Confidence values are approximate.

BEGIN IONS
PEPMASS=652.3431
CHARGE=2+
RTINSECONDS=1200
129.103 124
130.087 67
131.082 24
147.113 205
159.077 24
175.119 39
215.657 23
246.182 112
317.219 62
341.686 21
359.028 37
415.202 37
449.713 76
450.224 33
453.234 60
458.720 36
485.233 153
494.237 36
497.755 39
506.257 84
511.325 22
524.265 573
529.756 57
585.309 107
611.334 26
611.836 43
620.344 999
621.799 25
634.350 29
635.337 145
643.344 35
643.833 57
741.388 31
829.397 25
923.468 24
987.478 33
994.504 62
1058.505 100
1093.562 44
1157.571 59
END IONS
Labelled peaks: y1 +K 147.113, y2 +V 246.182, y3 +A 317.219, b6 585.309, b7^2+ +P 341.686, b8 +M[Oxidation] 829.397, b8^2+ 415.202, b9^2+ +S 458.720, b10 +A 987.478, b10^2+ 494.237, b11 +A 1058.505, b11^2+ 529.756, b12 +V 1157.571, y1-H2O 129.103, y1-NH3 130.087, b9-H2O^2+ 449.713, b10-CH4SO 923.468, b10-H2O^2+ 485.233, b11-CH4SO 994.504, prec-CH4SO^2+ 620.344, prec-H2O^2+ 643.344, prec-NH3^2+ 643.833
Rank 1: RAATNAPM[Oxidation]SAAVK [99%]
PTMs: oxidation on M8; Mass error: +0.2 ppm; Matched intensity: 66%; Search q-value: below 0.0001; Source protein: MRPL25 domain-containing protein (Esi_0058_0050, D7G4S4); Location: 211-223; Organism: Ectocarpus siliculosus; Observed mass: 1302.672 Da; Order taken from the database: R1-A6

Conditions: Sample species: Ectocarpus siliculosus. Conditions of this sample: strain: Ec32; material: histones from isolated nuclei; extract: acid-extracted histones, SDS-PAGE gel band, protease digest. Digested with trypsin. MS2 spectra: HCD, acquired on Q Exactive HF-X.